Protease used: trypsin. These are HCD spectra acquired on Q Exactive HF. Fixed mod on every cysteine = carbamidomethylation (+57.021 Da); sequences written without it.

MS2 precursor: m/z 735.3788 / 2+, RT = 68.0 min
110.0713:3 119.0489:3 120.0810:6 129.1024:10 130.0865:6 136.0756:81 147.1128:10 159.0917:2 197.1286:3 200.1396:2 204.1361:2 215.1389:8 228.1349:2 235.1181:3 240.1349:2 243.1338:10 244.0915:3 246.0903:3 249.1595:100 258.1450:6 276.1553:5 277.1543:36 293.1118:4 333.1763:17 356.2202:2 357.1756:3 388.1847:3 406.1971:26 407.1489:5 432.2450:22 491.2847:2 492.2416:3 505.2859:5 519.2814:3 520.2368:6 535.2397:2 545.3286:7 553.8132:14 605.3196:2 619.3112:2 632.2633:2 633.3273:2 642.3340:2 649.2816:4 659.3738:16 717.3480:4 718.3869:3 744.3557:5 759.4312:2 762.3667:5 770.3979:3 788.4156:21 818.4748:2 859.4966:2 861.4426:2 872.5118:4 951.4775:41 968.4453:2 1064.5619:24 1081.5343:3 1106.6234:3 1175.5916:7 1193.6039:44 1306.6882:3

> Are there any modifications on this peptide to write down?
No reportable modification.

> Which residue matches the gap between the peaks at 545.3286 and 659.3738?
The spacing of 114.0452 matches asparagine (N), whose residue mass is 114.0429.

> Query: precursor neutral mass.
A neutral mass of 1468.743 Da follows from (m/z − 1.00728) × 2.

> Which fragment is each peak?
y1-H2O = 129.1024, y1-NH3 = 130.0865, Imm-Y = 136.0756, y1 = 147.1128, NI-CO internal = 200.1396, IE-CO internal = 215.1389, NI internal = 228.1349, IE internal = 243.1338, EN internal = 244.0915, a2 = 249.1595, y2-H2O = 258.1450, y2 = 276.1553, b2 = 277.1543, YE internal = 293.1118, y3 = 333.1763, IEL internal = 356.2202, ENI internal = 357.1756, b3-H2O = 388.1847, b3 = 406.1971, y4 = 432.2450, a4 = 491.2847, b4 = 519.2814, LYEN internal = 520.2368, ELYE internal = 535.2397, y5 = 545.3286, y6 = 659.3738, y7-H2O = 770.3979, y7 = 788.4156, y8 = 951.4775, y9 = 1064.5619, y10-H2O = 1175.5916, y10 = 1193.6039, y11 = 1306.6882

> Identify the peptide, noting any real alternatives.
{"YIELYENIVGEK": "very high, 99%"}

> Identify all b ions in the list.
b2, b3 and b4.

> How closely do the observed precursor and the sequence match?
The theoretical m/z is 735.3798, which gives an error of -1.3 ppm.

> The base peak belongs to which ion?
m/z 249.1595: a2, the first 2 residues (YI), charge 1+, minus CO.